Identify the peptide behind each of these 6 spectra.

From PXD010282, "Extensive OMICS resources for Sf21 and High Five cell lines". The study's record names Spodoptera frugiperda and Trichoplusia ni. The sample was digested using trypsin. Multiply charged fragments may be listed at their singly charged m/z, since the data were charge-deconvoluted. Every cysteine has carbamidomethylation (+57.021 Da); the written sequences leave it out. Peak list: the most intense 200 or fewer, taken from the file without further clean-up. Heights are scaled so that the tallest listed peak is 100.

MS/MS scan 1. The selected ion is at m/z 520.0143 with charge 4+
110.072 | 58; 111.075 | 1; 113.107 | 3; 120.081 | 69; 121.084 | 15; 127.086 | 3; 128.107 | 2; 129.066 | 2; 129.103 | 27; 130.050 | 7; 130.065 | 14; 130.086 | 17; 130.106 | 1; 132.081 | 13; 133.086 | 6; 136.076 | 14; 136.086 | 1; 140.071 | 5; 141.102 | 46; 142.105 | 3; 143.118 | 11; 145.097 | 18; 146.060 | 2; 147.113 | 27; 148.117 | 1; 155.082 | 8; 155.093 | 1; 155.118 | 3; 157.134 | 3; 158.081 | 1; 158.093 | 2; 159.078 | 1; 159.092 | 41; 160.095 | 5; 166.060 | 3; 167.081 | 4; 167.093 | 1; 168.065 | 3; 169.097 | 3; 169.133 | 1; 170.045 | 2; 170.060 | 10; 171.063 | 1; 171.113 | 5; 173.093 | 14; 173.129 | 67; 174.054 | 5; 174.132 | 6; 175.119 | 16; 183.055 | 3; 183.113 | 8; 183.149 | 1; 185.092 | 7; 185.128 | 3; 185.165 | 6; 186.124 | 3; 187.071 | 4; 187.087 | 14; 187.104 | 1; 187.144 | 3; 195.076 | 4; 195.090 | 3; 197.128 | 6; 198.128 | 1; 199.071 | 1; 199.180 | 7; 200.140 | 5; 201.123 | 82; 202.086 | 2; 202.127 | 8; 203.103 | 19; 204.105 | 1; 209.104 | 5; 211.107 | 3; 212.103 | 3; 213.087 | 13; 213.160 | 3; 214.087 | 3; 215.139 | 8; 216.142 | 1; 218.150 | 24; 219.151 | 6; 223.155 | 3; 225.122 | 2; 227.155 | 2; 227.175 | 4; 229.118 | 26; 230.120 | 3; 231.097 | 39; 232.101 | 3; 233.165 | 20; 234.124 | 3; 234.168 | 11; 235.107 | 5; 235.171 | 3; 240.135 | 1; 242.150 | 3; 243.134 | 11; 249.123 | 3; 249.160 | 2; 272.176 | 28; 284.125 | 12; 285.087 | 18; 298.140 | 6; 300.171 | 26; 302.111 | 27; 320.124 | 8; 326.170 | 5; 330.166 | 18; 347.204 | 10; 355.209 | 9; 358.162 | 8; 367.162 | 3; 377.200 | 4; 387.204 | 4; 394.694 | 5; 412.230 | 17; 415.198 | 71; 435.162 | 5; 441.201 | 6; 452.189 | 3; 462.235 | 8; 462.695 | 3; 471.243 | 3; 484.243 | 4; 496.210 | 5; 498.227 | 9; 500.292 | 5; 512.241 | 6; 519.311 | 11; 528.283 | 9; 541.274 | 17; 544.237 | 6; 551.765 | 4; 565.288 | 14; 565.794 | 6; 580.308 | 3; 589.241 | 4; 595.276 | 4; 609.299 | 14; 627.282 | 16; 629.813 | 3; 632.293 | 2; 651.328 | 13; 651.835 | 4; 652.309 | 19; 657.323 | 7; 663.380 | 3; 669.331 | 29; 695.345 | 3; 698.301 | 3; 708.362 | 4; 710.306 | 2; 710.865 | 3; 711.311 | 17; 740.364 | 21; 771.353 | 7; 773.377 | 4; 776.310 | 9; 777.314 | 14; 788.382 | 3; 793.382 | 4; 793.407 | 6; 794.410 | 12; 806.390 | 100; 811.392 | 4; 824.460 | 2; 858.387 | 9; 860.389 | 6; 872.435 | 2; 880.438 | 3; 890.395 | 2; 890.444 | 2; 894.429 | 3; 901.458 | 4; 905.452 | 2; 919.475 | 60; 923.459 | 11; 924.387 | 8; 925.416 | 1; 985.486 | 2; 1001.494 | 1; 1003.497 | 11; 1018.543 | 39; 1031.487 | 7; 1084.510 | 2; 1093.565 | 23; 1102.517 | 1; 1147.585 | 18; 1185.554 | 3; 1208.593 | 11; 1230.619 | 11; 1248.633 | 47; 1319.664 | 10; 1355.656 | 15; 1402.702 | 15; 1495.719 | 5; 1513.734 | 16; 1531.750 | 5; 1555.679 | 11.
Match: LWDLETATEVLHQEGHAK [near certain]
Modified residues: none | Elemental formula: C92H141N25O30 | Cleavages seen: 16 of 17 | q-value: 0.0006
Peaks accounted for:
mz,ion
806.390,y7
201.123,y2-NH3
415.198,b3
919.475,y8
110.072,immonium H
1248.633,y11
159.092,immonium W
231.097,int ET
1018.543,y9
669.331,y6
272.176,a2
302.111,int WD
129.103,y1-H2O
147.113,y1
229.118,int DL
300.171,b2
218.150,y2
740.364,b6-H2O
652.309,y6-NH3
203.103,int ET-CO
1147.585,y10
330.166,int TEV
145.097,int TA-CO
130.086,y1-NH3
412.230,y4
541.274,y5
1402.702,y13-H2O
565.288,y10-H2O^2+
173.093,int TA
213.087,int ET-H2O
243.134,int LE
1230.619,y11-H2O
1319.664,y12
528.283,b4
355.209,y3
215.139,int LE-CO
202.127,y2-NH3 iso1
155.082,int TA-H2O
358.162,int DLE
657.323,b5
185.165,int VL-CO
565.794,y10-H2O^2+ iso1
544.237,int WDLE
219.151,y2 iso1
200.140,y2-H2O
1531.750,y14-H2O
209.104,int HA
394.694,y7-H2O^2+
160.095,immonium W iso1
811.392,b7-H2O
387.204,a3
187.071,int EG
901.458,y8-H2O
788.382,y7-H2O
232.101,int ET iso1
452.189,int HQEG
213.160,int VL
195.090,int GH
214.087,int ET-H2O iso1
710.865,y13^2+
880.438,y16-H2O^2+
230.120,int DL iso1
225.122,int LE-H2O
159.078,int EG-CO
167.093,int GH-CO
204.105,int ET-CO iso1
111.075,immonium H iso1
148.117,y1 iso1
216.142,int LE-CO iso1

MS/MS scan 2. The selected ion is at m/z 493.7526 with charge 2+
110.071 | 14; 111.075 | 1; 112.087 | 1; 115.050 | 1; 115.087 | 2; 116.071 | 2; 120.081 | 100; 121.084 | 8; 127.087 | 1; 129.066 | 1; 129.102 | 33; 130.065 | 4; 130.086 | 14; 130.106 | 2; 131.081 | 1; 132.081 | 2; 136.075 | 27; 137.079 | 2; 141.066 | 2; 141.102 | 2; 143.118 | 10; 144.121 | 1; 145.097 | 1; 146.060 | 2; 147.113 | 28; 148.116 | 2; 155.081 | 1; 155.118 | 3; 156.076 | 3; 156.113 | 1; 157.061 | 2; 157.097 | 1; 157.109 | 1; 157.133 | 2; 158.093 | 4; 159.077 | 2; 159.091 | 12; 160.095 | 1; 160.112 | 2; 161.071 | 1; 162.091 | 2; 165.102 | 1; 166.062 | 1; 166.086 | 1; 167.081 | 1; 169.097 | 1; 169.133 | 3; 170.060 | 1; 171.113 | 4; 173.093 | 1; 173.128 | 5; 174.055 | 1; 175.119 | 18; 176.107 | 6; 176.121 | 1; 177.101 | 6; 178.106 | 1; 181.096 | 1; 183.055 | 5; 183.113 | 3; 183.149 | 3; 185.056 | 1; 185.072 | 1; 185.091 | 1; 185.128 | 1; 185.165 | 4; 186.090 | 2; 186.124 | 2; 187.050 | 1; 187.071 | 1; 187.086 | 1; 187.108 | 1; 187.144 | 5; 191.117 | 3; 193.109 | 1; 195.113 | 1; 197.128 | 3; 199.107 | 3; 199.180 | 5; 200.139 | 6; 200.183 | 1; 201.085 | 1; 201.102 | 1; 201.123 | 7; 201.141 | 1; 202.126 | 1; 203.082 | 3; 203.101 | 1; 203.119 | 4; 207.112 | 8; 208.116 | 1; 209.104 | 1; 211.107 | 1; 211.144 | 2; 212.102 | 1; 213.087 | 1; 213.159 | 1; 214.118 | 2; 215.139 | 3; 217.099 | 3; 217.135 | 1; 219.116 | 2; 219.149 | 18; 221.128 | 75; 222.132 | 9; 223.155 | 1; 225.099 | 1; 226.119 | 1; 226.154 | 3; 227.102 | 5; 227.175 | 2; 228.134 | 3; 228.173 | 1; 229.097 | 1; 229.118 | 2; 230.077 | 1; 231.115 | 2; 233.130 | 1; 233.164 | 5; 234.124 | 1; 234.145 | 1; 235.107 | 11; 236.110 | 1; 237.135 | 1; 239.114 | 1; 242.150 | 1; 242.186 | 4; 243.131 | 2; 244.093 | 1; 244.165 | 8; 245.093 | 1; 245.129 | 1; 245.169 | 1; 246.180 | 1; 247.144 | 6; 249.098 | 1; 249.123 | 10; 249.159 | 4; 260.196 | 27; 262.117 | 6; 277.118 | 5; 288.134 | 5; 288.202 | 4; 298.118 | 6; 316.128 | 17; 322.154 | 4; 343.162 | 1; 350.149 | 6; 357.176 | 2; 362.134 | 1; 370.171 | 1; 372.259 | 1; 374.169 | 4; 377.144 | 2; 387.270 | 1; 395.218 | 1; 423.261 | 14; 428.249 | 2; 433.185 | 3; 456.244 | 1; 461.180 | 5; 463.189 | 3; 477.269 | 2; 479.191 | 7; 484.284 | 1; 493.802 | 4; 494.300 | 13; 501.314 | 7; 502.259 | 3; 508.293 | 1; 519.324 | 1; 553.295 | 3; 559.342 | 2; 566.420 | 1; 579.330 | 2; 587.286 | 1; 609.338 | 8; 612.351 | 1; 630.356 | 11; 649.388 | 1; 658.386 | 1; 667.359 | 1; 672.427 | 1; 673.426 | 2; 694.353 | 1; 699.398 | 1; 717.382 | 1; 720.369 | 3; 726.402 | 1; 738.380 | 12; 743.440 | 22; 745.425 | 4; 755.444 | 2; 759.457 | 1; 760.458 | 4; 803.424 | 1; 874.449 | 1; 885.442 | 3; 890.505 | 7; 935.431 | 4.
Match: TFEWYLK [near certain]
Modified residues: none | Elemental formula: C50H67N9O12 | Cleavages seen: 6 of 6 | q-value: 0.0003
Peaks accounted for:
mz,ion
120.081,immonium F
221.128,a2
129.102,y1-H2O
147.113,y1
260.196,y2
136.075,immonium Y
316.128,int EW
130.086,y1-NH3
423.261,y3
738.380,y5
159.091,immonium W
249.123,b2
222.132,a2 iso1
609.338,y4
121.084,immonium F iso1
479.191,int EWY
298.118,int EW-H2O
350.149,int WY
288.134,int EW-CO
461.180,int EWY-H2O
277.118,int FE
242.186,y2-H2O
322.154,int WY-CO
720.369,y5-H2O
885.442,y6
137.079,immonium Y iso1
231.115,b2-H2O
130.106,y1-H2O iso1
148.116,y1 iso1
160.095,immonium W iso1

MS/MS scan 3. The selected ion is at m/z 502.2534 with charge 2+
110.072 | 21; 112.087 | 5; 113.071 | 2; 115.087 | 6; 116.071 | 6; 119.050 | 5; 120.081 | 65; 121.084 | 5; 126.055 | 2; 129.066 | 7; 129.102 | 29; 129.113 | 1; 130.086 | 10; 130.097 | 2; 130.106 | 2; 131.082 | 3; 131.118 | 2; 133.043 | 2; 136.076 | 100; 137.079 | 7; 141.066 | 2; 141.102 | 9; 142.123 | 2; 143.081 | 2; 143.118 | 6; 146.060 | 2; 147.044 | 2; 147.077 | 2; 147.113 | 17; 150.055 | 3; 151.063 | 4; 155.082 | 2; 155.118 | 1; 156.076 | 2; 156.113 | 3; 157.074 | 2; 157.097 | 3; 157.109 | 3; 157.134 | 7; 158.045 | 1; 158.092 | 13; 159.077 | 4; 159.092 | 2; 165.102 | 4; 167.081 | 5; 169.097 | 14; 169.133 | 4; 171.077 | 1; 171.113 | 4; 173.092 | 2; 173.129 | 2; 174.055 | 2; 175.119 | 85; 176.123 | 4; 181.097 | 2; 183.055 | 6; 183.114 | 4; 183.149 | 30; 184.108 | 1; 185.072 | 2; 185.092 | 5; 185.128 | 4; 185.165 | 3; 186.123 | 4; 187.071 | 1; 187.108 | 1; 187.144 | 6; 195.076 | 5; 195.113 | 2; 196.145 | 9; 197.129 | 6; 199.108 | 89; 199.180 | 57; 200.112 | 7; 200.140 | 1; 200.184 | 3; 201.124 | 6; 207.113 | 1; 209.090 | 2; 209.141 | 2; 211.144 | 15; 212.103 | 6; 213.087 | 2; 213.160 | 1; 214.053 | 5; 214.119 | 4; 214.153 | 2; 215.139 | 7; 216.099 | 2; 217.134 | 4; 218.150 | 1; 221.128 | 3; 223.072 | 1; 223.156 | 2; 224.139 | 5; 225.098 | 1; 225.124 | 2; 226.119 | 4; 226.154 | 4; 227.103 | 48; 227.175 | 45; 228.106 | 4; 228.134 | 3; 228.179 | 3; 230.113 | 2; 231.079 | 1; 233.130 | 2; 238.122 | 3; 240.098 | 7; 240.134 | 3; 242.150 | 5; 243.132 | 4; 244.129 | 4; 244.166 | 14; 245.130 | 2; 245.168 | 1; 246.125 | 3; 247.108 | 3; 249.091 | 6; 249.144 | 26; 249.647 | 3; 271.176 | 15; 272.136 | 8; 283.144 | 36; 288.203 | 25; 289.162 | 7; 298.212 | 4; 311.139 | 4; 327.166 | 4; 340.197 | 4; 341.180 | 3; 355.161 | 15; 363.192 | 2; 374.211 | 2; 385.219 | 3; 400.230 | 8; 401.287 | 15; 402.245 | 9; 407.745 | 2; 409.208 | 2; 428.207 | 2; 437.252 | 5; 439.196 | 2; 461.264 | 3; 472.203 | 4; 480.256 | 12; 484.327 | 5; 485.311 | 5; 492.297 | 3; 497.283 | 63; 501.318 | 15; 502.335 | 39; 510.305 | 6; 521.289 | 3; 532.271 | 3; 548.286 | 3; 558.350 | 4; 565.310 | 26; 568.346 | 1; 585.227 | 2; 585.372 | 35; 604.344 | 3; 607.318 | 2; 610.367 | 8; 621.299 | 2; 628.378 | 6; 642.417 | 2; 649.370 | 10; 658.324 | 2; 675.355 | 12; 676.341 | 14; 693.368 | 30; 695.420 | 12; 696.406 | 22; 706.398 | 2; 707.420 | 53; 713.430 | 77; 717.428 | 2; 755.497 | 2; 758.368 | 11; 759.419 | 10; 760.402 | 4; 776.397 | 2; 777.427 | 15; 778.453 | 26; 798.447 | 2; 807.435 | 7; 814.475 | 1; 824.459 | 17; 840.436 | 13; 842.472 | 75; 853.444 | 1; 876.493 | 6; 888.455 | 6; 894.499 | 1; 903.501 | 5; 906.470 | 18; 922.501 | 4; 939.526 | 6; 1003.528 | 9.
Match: YFQYLNR [near certain]
Modified residues: none | Elemental formula: C48H66N12O12 | Cleavages seen: 6 of 6 | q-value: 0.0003
Peaks accounted for:
mz,ion
136.076,immonium Y
175.119,y1
120.081,immonium F
283.144,a2
693.368,y5
565.310,y4
676.341,y5-NH3
840.436,y6
158.092,y1-NH3
402.245,y3
272.136,y2-NH3
289.162,y2
137.079,immonium Y iso1
121.084,immonium F iso1
112.087,immonium R-NH3
311.139,b2
176.123,y1 iso1
157.109,y1-H2O
548.286,y4-NH3
385.219,y3-NH3
439.196,b3
129.113,immonium R

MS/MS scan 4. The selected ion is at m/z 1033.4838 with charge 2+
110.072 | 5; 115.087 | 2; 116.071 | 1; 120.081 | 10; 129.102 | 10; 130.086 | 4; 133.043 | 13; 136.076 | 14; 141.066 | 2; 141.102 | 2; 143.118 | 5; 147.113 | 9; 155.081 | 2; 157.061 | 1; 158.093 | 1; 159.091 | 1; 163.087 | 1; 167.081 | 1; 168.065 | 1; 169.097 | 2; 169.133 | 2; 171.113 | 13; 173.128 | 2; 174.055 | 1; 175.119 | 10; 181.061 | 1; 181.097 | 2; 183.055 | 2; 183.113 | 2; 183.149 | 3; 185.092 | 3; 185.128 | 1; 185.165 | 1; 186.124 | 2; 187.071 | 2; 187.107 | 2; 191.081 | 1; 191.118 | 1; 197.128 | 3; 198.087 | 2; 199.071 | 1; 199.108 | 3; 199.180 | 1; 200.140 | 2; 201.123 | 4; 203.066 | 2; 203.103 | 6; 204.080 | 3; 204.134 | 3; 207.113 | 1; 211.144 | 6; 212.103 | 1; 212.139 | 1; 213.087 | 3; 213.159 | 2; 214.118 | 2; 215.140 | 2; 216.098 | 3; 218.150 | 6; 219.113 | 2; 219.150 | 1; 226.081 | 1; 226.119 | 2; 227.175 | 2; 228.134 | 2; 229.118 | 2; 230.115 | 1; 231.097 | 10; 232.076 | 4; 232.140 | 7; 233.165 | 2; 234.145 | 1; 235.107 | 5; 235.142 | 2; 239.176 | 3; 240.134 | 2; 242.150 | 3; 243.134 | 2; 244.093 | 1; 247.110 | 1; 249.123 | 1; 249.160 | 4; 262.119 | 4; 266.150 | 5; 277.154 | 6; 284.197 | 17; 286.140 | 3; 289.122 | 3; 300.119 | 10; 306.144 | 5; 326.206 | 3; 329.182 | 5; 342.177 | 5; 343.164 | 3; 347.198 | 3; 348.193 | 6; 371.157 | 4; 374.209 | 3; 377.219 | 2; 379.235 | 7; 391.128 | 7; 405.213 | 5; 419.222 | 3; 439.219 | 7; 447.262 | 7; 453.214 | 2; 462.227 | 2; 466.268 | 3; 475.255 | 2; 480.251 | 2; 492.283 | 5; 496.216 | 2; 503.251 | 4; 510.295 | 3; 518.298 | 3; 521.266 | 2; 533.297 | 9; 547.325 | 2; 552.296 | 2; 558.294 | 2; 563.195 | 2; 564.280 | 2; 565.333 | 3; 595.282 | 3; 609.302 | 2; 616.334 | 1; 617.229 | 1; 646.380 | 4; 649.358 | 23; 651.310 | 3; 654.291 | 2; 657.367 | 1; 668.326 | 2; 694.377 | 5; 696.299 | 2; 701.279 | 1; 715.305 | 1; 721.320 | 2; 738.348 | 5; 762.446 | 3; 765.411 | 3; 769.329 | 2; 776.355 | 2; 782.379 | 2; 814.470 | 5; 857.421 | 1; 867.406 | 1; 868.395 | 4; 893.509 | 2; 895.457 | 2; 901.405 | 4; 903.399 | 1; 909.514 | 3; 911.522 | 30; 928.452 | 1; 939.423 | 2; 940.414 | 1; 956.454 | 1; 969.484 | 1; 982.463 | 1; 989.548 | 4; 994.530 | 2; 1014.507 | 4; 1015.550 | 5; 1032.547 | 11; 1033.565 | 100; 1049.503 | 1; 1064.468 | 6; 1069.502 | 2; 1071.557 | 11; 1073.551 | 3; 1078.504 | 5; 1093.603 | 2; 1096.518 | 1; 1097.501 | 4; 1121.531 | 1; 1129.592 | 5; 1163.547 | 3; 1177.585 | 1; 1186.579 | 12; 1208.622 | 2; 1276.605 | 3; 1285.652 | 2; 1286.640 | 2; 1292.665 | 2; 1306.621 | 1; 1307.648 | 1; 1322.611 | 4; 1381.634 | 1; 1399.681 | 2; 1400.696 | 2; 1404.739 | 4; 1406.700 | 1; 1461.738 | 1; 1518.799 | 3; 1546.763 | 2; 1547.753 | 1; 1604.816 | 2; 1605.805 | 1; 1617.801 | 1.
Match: TECAPTNGYYFLPLYEK [near certain]
Modified residues: only the fixed ones | Elemental formula: C96H136N20O29S | Cleavages seen: 11 of 16 | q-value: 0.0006
Peaks accounted for:
mz,ion
649.358,y5
136.076,immonium Y
133.043,immonium C(cam)
129.102,y1-H2O
231.097,b2
120.081,immonium F
147.113,y1
439.219,y3
391.128,b3
203.103,a2
130.086,y1-NH3
762.446,y6
213.087,b2-H2O
909.514,y7
1604.816,y13
552.296,y4
1292.665,y10
1406.700,y11

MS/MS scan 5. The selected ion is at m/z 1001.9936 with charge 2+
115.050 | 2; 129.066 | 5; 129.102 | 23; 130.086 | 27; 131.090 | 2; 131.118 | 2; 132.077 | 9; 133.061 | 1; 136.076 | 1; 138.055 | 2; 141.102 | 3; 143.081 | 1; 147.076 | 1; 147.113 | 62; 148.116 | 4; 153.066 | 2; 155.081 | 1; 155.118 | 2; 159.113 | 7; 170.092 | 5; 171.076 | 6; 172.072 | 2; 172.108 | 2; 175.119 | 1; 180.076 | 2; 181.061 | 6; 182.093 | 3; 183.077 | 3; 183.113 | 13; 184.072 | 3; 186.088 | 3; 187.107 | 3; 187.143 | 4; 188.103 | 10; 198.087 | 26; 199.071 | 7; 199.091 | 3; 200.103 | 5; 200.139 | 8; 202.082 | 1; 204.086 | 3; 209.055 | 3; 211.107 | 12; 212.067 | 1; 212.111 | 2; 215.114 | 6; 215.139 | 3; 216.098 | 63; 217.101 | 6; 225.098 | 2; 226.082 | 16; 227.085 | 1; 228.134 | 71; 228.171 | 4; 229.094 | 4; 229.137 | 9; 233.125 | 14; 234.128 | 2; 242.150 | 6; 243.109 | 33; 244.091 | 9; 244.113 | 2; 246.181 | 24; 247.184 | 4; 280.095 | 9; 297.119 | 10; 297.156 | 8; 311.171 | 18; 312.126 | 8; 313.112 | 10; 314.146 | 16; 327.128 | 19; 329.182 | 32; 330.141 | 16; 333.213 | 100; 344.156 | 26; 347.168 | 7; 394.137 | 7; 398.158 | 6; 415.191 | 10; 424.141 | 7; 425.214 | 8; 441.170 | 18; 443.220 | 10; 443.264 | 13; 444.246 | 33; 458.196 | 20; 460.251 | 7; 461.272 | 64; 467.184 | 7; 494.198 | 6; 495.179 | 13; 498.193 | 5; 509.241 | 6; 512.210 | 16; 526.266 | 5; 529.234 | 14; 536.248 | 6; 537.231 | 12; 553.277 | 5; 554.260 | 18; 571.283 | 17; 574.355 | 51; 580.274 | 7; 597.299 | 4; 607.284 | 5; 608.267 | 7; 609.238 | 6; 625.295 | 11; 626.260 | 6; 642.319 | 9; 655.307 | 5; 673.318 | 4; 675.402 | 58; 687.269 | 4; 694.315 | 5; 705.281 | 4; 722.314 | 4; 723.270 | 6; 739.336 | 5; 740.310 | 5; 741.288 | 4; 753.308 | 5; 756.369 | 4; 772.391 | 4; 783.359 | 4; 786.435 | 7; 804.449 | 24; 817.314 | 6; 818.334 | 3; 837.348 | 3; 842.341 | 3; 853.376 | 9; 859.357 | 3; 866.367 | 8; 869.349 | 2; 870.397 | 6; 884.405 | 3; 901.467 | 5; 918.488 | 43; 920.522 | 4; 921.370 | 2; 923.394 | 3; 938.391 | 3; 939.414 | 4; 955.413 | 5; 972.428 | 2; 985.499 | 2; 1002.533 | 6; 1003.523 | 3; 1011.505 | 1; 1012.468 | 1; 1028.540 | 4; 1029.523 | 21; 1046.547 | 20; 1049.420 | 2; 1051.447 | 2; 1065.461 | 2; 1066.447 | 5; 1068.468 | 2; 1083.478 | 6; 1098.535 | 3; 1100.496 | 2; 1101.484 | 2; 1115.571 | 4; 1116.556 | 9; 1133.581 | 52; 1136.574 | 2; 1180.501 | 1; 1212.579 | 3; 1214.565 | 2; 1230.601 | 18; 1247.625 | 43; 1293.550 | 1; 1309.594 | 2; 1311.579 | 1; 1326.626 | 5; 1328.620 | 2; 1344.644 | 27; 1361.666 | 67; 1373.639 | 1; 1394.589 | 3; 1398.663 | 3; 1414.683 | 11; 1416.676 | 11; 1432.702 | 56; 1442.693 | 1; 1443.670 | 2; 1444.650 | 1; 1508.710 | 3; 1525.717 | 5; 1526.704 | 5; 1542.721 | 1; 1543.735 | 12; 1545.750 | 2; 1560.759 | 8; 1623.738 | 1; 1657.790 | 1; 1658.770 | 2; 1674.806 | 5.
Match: INTNQANNSQNETLQSVK [near certain]
Modified residues: none | Elemental formula: C80H135N27O33 | Cleavages seen: 16 of 17 | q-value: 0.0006
Peaks accounted for:
mz,ion
333.213,y3
228.134,b2
1361.666,y12
461.272,y4
216.098,int NT
147.113,y1
675.402,y6
1432.702,y13
1133.581,y10
574.355,y5
1247.625,y11
918.488,y8
243.109,int NQ
444.246,y4-NH3
329.182,b3
1344.644,y12-NH3
130.086,y1-NH3
198.087,int NT-H2O
344.156,int TNQ
246.181,y2
804.449,y7
129.102,y1-H2O
1029.523,y9-NH3
1046.547,y9
458.196,int NTNQ
311.171,b3-H2O
554.260,b5-NH3
1230.601,y11-NH3
571.283,b5
330.141,int NTN
314.146,int NQA
226.082,int NE-H2O
443.264,y4-H2O
211.107,b2-NH3
1543.735,y14-NH3
1414.683,y13-H2O
625.295,b6-NH3
415.191,int TNQA
188.103,int NT-CO
443.220,b4
1116.556,y10-NH3
853.376,b8-NH3
229.137,b2 iso1
244.091,int NE
642.319,b6
425.214,b4-H2O
1560.759,y14
200.139,a2
159.113,int SV-CO
786.435,y7-H2O
217.101,int NT iso1
242.150,int LQ
215.114,int NQ-CO
200.103,int QA
901.467,y8-NH3
553.277,b5-H2O
1674.806,y15
739.336,b7-NH3
1028.540,y9-H2O
228.171,y2-H2O
756.369,b7
229.094,int NN
148.116,y1 iso1
247.184,y2 iso1
1115.571,y10-H2O
187.143,int TL-CO
187.107,int SV
215.139,int TL
186.088,int AN
184.072,int NS-H2O
199.091,int NT-H2O iso1
244.113,int NQ iso1
172.108,int QA-CO
212.111,b2-NH3 iso1
1068.468,b10-NH3
131.090,y1-NH3 iso1
227.085,int NE-H2O iso1
1657.790,y15-NH3
202.082,int NS
1542.721,b14

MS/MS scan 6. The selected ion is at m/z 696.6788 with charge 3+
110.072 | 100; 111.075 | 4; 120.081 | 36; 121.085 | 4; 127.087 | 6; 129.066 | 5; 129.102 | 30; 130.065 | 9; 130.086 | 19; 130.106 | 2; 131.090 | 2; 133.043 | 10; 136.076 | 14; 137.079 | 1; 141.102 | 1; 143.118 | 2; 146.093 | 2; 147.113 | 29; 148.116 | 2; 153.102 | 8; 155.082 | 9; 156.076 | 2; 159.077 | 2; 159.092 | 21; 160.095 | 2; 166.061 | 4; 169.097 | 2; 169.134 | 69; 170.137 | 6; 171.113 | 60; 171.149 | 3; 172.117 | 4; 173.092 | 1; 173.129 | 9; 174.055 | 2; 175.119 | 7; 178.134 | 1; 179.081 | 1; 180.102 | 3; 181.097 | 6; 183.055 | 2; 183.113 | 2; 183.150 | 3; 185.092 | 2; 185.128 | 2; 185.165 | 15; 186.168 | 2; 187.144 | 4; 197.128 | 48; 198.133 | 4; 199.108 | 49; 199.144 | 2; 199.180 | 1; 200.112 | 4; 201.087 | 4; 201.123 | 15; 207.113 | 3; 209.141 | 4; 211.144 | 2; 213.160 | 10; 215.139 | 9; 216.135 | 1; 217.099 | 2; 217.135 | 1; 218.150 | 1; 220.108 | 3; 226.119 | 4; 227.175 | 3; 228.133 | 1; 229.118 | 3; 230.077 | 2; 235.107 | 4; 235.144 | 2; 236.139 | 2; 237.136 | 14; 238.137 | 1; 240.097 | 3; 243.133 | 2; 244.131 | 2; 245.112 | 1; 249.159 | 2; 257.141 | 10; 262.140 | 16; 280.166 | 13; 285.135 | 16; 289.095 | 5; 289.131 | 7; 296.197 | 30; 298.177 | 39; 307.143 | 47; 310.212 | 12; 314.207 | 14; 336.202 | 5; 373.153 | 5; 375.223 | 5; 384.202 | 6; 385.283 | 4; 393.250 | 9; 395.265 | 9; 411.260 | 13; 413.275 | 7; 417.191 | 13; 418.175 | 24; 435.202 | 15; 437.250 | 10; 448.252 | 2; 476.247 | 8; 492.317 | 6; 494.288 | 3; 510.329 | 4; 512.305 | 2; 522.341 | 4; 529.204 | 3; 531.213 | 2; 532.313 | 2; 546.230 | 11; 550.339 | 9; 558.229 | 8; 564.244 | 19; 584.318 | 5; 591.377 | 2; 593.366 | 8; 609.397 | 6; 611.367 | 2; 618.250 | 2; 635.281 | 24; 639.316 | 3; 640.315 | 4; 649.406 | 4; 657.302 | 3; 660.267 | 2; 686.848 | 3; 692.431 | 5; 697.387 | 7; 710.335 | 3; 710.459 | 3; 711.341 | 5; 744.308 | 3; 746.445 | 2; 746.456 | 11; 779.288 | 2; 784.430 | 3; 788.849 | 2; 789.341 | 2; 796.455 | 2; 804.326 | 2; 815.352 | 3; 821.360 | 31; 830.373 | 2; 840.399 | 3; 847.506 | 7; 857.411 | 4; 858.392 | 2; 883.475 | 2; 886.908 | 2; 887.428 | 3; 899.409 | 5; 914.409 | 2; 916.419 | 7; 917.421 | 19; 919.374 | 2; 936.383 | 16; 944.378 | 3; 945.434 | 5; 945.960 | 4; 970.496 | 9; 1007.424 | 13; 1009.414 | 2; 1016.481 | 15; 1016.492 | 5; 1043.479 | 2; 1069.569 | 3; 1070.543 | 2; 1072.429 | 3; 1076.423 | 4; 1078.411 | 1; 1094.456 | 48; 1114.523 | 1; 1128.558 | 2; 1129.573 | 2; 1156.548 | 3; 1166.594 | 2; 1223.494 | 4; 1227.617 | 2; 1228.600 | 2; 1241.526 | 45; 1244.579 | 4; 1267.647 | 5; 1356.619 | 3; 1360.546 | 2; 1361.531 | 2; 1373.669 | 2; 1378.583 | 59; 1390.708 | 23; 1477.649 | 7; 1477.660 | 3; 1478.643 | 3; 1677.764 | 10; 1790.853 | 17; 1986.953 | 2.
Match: TPVLTVVHFSADWAEQCK [very likely]
Modified residues: only the fixed ones | Elemental formula: C94H142N24O28S | Cleavages seen: 16 of 17 | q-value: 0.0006
Peaks accounted for:
mz,ion
110.072,immonium H
169.134,int PV-CO
171.113,a2
1378.583,y11
199.108,b2
197.128,int PV
1094.456,y9
307.143,y2
1241.526,y10
298.177,b3
120.081,immonium F
821.360,y6
129.102,y1-H2O
296.197,int VLT-H2O
147.113,y1
418.175,y3-NH3
635.281,y5
159.092,immonium W
130.086,y1-NH3
564.244,y4
1790.853,y15
936.383,y7
285.135,int HF
435.202,y3
201.123,int TV
185.165,int VL-CO
237.136,int VH
314.207,int VLT
1007.424,y8
417.191,y3-H2O
280.166,b3-H2O
411.260,b4
310.212,int PVL
546.230,y4-H2O
133.043,immonium C(cam)
437.250,int TVVH
213.160,int VL
1677.764,y14
257.141,int HF-CO
173.129,int TV-CO
393.250,b4-H2O
215.139,int LT
593.366,b6-H2O
847.506,b8
413.275,int VLTV
289.131,y2-H2O
1477.649,y12
384.202,int VHF
181.097,b2-H2O
609.397,int PVLTVV
170.137,int PV-CO iso1
336.202,int VVH
373.153,int ADW
692.431,b7-H2O
289.095,int QC
187.144,int LT-CO
209.141,int VH-CO
200.112,b2 iso1
111.075,immonium H iso1
510.329,int PVLTV
201.087,int AE
121.085,immonium F iso1
172.117,a2 iso1
235.107,int FS
198.133,int PV iso1
1478.643,y12 iso1
207.113,int FS-CO
171.149,int VV-CO
217.099,int FS-H2O
130.106,y1-H2O iso1
183.113,int TV-H2O
512.305,b5
199.144,int VV
160.095,immonium W iso1
618.250,y5-NH3
148.116,y1 iso1
159.077,int SA
131.090,y1-NH3 iso1
186.168,int VL-CO iso1
238.137,int VH iso1
173.092,int AE-CO